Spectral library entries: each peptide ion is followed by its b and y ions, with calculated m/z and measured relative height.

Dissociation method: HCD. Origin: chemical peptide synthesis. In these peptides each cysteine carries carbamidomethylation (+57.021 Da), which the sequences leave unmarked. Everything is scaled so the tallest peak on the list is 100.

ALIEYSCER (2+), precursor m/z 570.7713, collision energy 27
[
- 175.119=4 = y1+
- 185.128=54 = b2+
- 298.213=17 = b3+
- 304.162=2 = y2+
- 357.647=2 = y5++
- 427.255=8 = b4+
- 464.192=8 = y3+
- 478.711=19 = y7++
- 535.253=2 = y8++
- 551.224=36 = y4+
- 590.318=1 = b5+
- 714.288=92 = y5+
- 843.330=100 = y6+
- 956.414=53 = y7+
]

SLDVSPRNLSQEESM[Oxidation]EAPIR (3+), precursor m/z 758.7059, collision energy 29
[
- 175.119=12 = y1+
- 201.123=47 = b2+
- 316.150=80 = b3+
- 366.689=4 = y6++
- 385.256=39 = y3+
- 410.205=7 = y7++
- 415.219=13 = b4+
- 456.293=28 = y4+
- 502.251=8 = b5+
- 585.336=25 = y5+
- 663.836=4 = b12++
- 732.371=16 = y6+
- 755.405=16 = b7+
- 819.403=33 = y7+
- 838.407=5 = y14++
- 869.448=9 = b8+
- 886.933=45 = y15++
- 930.449=71 = y16++
- 948.445=32 = y8+
- 979.984=41 = y17++
- 982.532=9 = b9+
- 1037.497=100 = y18++
- 1069.564=14 = b10+
- 1077.488=18 = y9+
- 1197.622=8 = b11+
- 1205.547=5 = y10+
- 1292.579=5 = y11+
- 1326.665=7 = b12+
- 1455.707=5 = b13+
]

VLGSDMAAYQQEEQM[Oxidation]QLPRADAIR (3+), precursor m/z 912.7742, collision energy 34
[
- 175.119=49 = y1+
- 213.160=37 = b2+
- 270.181=11 = b3+
- 288.203=3 = y2+
- 359.240=100 = y3+
- 399.733=7 = y7++
- 456.275=5 = y8++
- 472.240=8 = b5+
- 474.267=7 = y4+
- 520.304=4 = y9++
- 545.304=8 = y5+
- 593.822=2 = y10++
- 657.851=5 = y11++
- 674.318=2 = b7+
- 722.372=7 = y12++
- 786.894=8 = y13++
- 798.458=10 = y7+
- 850.923=11 = y14++
- 911.542=2 = y8+
- 914.952=14 = y15++
- 996.484=20 = y16++
- 1032.002=23 = y17++
- 1039.601=2 = y9+
- 1067.521=13 = y18++
- 1133.041=6 = y19++
- 1190.555=4 = y20++
- 1234.071=3 = y21++
- 1262.581=15 = y22++
]

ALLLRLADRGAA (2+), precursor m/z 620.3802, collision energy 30
[
- 161.092=30 = y2+
- 185.128=16 = b2+
- 218.114=2 = y3+
- 298.213=16 = b3+
- 374.215=67 = y4+
- 411.297=2 = b4+
- 415.236=1 = y8++
- 489.242=6 = y5+
- 511.827=35 = b9++
- 528.320=4 = y10++
- 540.338=4 = b10++
- 560.279=10 = y6+
- 567.398=6 = b5+
- 575.856=15 = b11++
- 584.862=100 = y11++
- 673.363=17 = y7+
- 680.482=2 = b6+
- 751.519=5 = b7+
- 866.546=51 = b8+
]

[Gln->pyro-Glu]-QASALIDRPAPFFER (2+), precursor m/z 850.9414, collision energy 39
[
- 175.119=77 = y1+
- 183.076=2 = b2+
- 270.108=35 = b3+
- 304.162=7 = y2+
- 341.146=100 = b4+
- 419.725=3 = b8++
- 432.224=2 = y7++
- 451.230=5 = y3+
- 454.230=34 = b5+
- 510.275=79 = y8++
- 552.296=1 = b11++
- 567.314=6 = b6+
- 567.788=2 = y9++
- 598.298=3 = y4+
- 624.330=2 = y10++
- 680.872=2 = y11++
- 695.351=22 = y5+
- 716.391=6 = y12++
- 759.907=2 = y13++
- 766.388=8 = y6+
- 838.442=18 = b8+
- 863.441=82 = y7+
- 935.495=2 = b9+
- 1006.532=20 = b10+
- 1250.653=11 = b12+
- 1397.721=4 = b13+
- 1526.764=7 = b14+
]

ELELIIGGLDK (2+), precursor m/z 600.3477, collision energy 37
[
- 147.113=12 = y1+
- 243.134=56 = b2+
- 262.140=41 = y2+
- 372.177=22 = b3+
- 375.224=10 = y3+
- 432.245=23 = y4+
- 485.261=7 = b4+
- 489.267=100 = y5+
- 602.351=99 = y6+
- 715.435=51 = y7+
- 828.519=26 = y8+
- 957.562=20 = y9+
]

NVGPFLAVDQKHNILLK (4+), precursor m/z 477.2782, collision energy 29
[
- 147.113=18 = y1+
- 187.144=4 = y3++
- 214.119=17 = b2+
- 260.197=12 = y2+
- 271.140=5 = b3+
- 368.193=3 = b4+
- 369.237=4 = y6++
- 370.221=4 = y9+++
- 373.281=9 = y3+
- 426.922=8 = y11+++
- 486.365=3 = y4+
- 497.314=12 = y8++
- 515.261=11 = b5+
- 545.991=35 = y14+++
- 554.827=44 = y9++
- 564.998=28 = y15+++
- 604.362=49 = y10++
- 628.345=5 = b6+
- 639.880=100 = y11++
- 696.422=50 = y12++
- 737.467=16 = y6+
- 769.956=41 = y13++
- 846.993=3 = y15++
- 865.562=4 = y7+
]